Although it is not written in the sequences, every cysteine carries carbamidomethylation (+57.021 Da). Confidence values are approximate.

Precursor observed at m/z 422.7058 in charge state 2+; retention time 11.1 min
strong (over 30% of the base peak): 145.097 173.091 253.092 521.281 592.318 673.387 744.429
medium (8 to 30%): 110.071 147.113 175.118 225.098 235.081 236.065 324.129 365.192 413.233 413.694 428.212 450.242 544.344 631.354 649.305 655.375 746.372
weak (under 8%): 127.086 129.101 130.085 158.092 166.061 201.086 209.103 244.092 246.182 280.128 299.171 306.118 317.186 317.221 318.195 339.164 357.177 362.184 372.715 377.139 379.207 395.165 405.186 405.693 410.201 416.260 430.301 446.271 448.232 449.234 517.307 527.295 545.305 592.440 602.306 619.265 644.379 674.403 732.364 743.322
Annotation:
* 175.118 = y1 +R
* 379.207 = y3 +FG
* 450.242 = y4 +A
* 521.281 = y5 +A
* 592.318 = y6 +A
* 365.192 = y7^2+ +H
* 253.092 = b2 +DH
* 324.129 = b3 +A
* 395.165 = b4 +A
* 158.092 = y1-NH3
* 362.184 = y3-NH3
* 235.081 = b2-H2O
* 306.118 = b3-H2O
* 225.098 = a2
* 209.103 = internal-HA
* 110.071 = immonium H
Candidates, best first:
* DHAAAFGR	0.99
Mods: none
Chemical formula: C36H53N13O11
Calculated monoisotopic mass: 843.3987 Da
Precursor mass error: -2.0 ppm
Explained intensity: 42%
Organism: Homo sapiens
Order not shown by the fragments: F6-G7

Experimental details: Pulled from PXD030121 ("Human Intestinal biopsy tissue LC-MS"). The sample analysed here came from Homo sapiens. Sample details: material: colon biopsy tissue; clinical group: severe ulcerative colitis; treatment: none (no infliximab history). The proteins underwent trypsin digestion. Spectra were acquired by HCD fragmentation; the instrument was Orbitrap Exploris 480.